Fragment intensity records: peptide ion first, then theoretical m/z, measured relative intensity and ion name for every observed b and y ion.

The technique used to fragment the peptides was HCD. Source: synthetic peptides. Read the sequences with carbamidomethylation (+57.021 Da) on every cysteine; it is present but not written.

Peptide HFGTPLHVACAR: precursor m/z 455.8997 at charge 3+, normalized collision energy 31
<peaks>
175.119/10.97 = y1
239.116/0.90 = y4^2+
246.156/2.05 = y2
270.632/2.89 = b5^2+
285.135/29.64 = b2
342.156/1.45 = b3
357.179/59.03 = y6^2+
395.703/41.26 = b7^2+
406.187/11.29 = y3
413.721/3.41 = y7^2+
443.204/30.40 = b4
445.238/7.62 = b8^2+
462.248/41.70 = y8^2+
477.224/89.65 = y4
480.756/2.48 = b9^2+
512.771/5.50 = y9^2+
540.257/2.50 = b5
541.282/13.26 = y10^2+
560.771/1.76 = b10^2+
576.292/100.00 = y5
614.816/27.42 = y11^2+
653.341/62.40 = b6
713.351/33.62 = y6
790.399/2.67 = b7
826.435/6.49 = y7
923.488/7.65 = y8
</peaks>

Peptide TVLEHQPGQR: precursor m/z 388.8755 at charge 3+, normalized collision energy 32
<peaks>
175.119/8.09 = y1
201.123/10.84 = b2
229.130/1.76 = y4^2+
303.178/1.18 = y2
314.207/0.50 = b3
360.199/6.29 = y3
361.688/25.44 = y6^2+
426.210/4.32 = y7^2+
443.250/0.31 = b4
457.252/100.00 = y4
482.752/7.69 = y8^2+
532.286/1.14 = y9^2+
580.309/0.40 = b5
585.310/25.61 = y5
722.369/14.75 = y6
851.412/4.75 = y7
964.496/0.37 = y8
</peaks>

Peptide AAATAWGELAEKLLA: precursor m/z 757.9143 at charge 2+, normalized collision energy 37
<peaks>
143.081/100.00 = b2
203.139/28.49 = y2
214.119/62.06 = b3
315.166/55.52 = b4
316.223/2.23 = y3
386.203/26.88 = b5
444.318/25.71 = y4
572.283/12.19 = b6
573.361/6.40 = y5
629.304/6.09 = b7
644.398/4.60 = y6
757.482/2.73 = y7
758.347/6.45 = b8
871.431/4.82 = b9
942.468/3.36 = b10
943.546/3.81 = y9
1071.510/2.94 = b11
1129.625/3.82 = y10
1200.662/1.77 = y11
1301.710/1.11 = y12
1312.690/4.26 = b13
</peaks>

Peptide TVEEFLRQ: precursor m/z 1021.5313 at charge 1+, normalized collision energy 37
<peaks>
147.076/36.94 = y1
201.123/100.00 = b2
303.178/31.59 = y2
330.166/66.65 = b3
416.262/13.50 = y3
459.209/94.78 = b4
563.330/51.12 = y4
606.277/18.01 = b5
692.373/46.78 = y5
821.415/12.42 = y6
875.462/31.88 = b7
</peaks>

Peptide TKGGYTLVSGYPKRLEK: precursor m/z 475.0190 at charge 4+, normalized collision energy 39
<peaks>
147.113/17.52 = y1
230.150/11.66 = b2
276.155/3.27 = y2
287.171/1.75 = b3
304.656/2.22 = b6^2+
337.221/1.45 = y5^2+
344.193/3.12 = b4
359.873/0.69 = y9^3+
361.198/2.68 = b7^2+
385.748/67.29 = y6^2+
389.239/3.08 = y3
467.279/11.13 = y7^2+
495.790/13.48 = y8^2+
507.256/14.16 = b5
539.306/70.21 = y9^2+
545.341/13.35 = y4
588.840/25.42 = y10^2+
608.304/23.58 = b6
645.382/3.58 = y11^2+
673.436/14.16 = y5
695.906/1.43 = y12^2+
721.388/16.48 = b7
770.488/100.00 = y6
933.552/4.99 = y7
990.573/10.19 = y8
1077.605/13.83 = y9
1176.674/1.00 = y10
</peaks>

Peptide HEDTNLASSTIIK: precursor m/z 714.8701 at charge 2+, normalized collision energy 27
<peaks>
147.113/29.05 = y1
260.197/44.36 = y2
267.109/91.41 = b2
355.659/2.08 = b6^2+
373.281/8.26 = y3
382.136/27.08 = b3
391.177/8.71 = b7^2+
434.693/15.06 = b8^2+
474.329/9.56 = y4
483.183/7.05 = b4
528.733/3.95 = b10^2+
561.361/9.58 = y5
585.275/2.05 = b11^2+
597.226/12.26 = b5
646.341/2.53 = y12^2+
648.393/20.79 = y6
710.310/29.30 = b6
719.430/36.13 = y7
781.348/22.19 = b7
832.514/13.44 = y8
868.380/10.33 = b8
946.557/12.84 = y9
955.412/6.15 = b9
1047.604/29.83 = y10
1056.459/23.33 = b10
1162.631/100.00 = y11
1169.543/38.55 = b11
1282.627/26.32 = b12
1291.674/59.91 = y12
</peaks>

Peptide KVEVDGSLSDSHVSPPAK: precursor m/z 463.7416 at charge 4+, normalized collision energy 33
<peaks>
147.113/36.79 = y1
218.150/10.46 = y2
228.171/2.63 = b2
315.203/16.59 = y3
357.213/16.32 = b3
368.211/14.37 = y7^2+
411.727/36.67 = y8^2+
412.255/49.00 = y4
456.282/22.78 = b4
469.241/17.30 = y9^2+
499.287/45.43 = y5
512.757/100.00 = y10^2+
513.255/63.13 = b15^3+
542.265/7.70 = y16^3+
569.299/24.26 = y11^2+
571.309/13.42 = b5
575.288/7.71 = y17^3+
598.356/18.93 = y6
612.815/3.63 = y12^2+
628.330/11.16 = b6
641.325/8.43 = y13^2+
715.362/19.58 = b7
735.415/5.34 = y7
822.447/6.88 = y8
828.446/17.80 = b8
1024.506/5.75 = y10
</peaks>

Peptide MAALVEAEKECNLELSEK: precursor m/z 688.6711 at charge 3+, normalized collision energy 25
<peaks>
147.113/4.33 = y1
203.085/31.40 = b2
274.122/45.29 = b3
276.155/2.16 = y2
363.187/3.89 = y3
387.206/15.16 = b4
476.271/3.88 = y4
486.274/8.78 = b5
561.261/0.95 = y9^2+
615.317/1.98 = b6
625.308/4.77 = y10^2+
686.354/1.30 = b7
689.830/9.52 = y11^2+
718.398/2.54 = y6
725.348/20.46 = y12^2+
730.350/0.88 = b13^2+
789.869/73.54 = y13^2+
832.441/2.51 = y7
839.404/100.00 = y14^2+
895.946/37.43 = y15^2+
931.464/77.73 = y16^2+
966.983/39.65 = y17^2+
992.472/2.26 = y8
1072.534/0.78 = b10
1121.514/3.58 = y9
1232.565/0.87 = b11
1249.609/1.64 = y10
1378.652/0.81 = y11
1578.732/0.95 = y13
</peaks>

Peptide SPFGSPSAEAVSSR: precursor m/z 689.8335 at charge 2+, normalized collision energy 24
<peaks>
175.119/1.09 = y1
185.092/15.49 = b2
262.151/1.37 = y2
332.160/14.93 = b3
349.183/7.92 = y3
389.182/14.38 = b4
448.251/2.68 = y4
452.230/12.99 = y9^2+
476.214/44.04 = b5
495.746/4.83 = y10^2+
519.289/6.91 = y5
573.267/1.22 = b6
597.791/20.08 = y12^2+
646.318/27.61 = y13^2+
648.331/5.34 = y6
660.299/1.25 = b7
719.368/3.63 = y7
731.336/1.57 = b8
806.400/5.74 = y8
860.378/2.77 = b9
903.453/100.00 = y9
931.416/1.47 = b10
990.485/15.94 = y10
1030.484/3.86 = b11
1047.506/33.33 = y11
1194.575/17.60 = y12
1204.548/0.37 = b13
1291.628/0.31 = y13
</peaks>